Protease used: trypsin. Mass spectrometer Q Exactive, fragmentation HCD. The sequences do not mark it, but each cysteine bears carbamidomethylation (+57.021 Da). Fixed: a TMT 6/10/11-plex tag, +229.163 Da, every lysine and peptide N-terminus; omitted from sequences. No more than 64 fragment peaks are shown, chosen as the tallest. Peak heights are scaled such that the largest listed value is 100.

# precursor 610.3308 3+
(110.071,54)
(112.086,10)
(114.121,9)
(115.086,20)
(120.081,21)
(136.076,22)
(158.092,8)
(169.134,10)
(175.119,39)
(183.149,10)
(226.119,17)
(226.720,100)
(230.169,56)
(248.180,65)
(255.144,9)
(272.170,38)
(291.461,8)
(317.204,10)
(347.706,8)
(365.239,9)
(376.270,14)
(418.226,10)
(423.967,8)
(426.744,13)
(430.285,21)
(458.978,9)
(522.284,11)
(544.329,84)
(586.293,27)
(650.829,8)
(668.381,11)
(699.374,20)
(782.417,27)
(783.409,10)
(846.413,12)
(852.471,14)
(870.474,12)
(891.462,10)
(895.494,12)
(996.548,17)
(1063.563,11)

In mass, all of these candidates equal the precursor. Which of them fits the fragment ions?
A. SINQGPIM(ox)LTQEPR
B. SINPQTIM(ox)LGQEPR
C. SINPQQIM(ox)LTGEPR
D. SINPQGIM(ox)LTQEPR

B, namely SINPQTIM(ox)LGQEPR. Matched b and y ions stand at 5 for A, 9 for B, 5 for C and 5 for D.

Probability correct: 99%
What each peak is: 175.119: y1+, 272.170: y2+, 586.293: y5+, 699.374: y6+, 846.413: y7+, 317.204: b1+, 430.285: b2+, 544.329: b3+, 870.474: b6+, 158.092: y1-NH3+, 255.144: y2-NH3+, 782.417: y7-CH4SO+, 895.494: y8-CH4SO+, 996.548: y9-CH4SO+, 852.471: b6-H2O+, 112.086: Imm-R-NH3, 230.169: cleaved tag, 783.409: y7-CH4SO+ isotope